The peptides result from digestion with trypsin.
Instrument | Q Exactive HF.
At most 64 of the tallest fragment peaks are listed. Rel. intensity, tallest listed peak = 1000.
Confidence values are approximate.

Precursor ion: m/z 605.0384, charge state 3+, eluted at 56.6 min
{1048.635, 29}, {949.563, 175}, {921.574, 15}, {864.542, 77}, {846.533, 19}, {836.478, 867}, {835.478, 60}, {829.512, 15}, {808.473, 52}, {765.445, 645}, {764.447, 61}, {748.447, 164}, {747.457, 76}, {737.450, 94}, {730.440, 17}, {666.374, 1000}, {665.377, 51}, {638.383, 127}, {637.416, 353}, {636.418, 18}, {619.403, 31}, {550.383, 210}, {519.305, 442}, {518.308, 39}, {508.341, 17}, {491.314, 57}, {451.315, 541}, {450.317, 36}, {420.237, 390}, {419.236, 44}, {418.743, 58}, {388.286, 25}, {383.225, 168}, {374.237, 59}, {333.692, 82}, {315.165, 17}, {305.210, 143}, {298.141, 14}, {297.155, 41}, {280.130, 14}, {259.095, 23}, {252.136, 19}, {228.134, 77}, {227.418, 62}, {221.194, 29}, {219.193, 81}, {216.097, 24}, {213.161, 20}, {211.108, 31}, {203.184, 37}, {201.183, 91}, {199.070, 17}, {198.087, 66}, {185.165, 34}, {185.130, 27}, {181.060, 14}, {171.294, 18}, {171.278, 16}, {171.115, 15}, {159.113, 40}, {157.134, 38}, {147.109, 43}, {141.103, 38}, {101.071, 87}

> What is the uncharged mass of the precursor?
1812.093 Da. Working: subtract the proton mass 1.00728 from the m/z, then multiply by 3.

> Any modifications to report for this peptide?
The answer is yes: an iTRAQ 8-plex tag on the N-terminus and an iTRAQ 8-plex tag on K11.

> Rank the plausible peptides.
(itraq8)-DVFVAIVQSVK(itraq8)
Est. probability: 0.99

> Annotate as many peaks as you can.
101.07 [Imm-Q]; 157.13 [internal AI-CO]; 185.13 [internal AI]; 185.17 [internal IV-CO]; 198.09 [internal QS-H2O]; 213.16 [internal IV]; 216.10 [internal QS]; 228.13 [internal VQ]; 297.16 [internal VQS-H2O]; 305.21 [whole tag]; 315.17 [internal VQS]; 374.24 [y4-H2O²⁺]; 420.24 [b1]; 451.32 [y1]; 491.31 [a2]; 519.31 [b2]; 550.38 [y2]; 619.40 [y3-H2O]; 637.42 [y3]; 638.38 [a3]; 666.37 [b3]; 737.45 [a4]; 747.46 [y4-H2O]; 748.45 [y4-NH3]; 765.45 [b4]; 836.48 [b5]; 846.53 [y5-H2O]; 864.54 [y5]; 949.56 [b6]; 1048.64 [b7]

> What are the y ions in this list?
y1, y2, y3 and y5.

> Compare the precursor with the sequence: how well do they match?
theoretical_mz=605.0396; error=-2.0 ppm.

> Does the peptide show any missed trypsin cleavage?
It has none.

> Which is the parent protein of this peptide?
Annexin (A0A8C2RM88), residues 660 to 670 (shared; other genes: 3).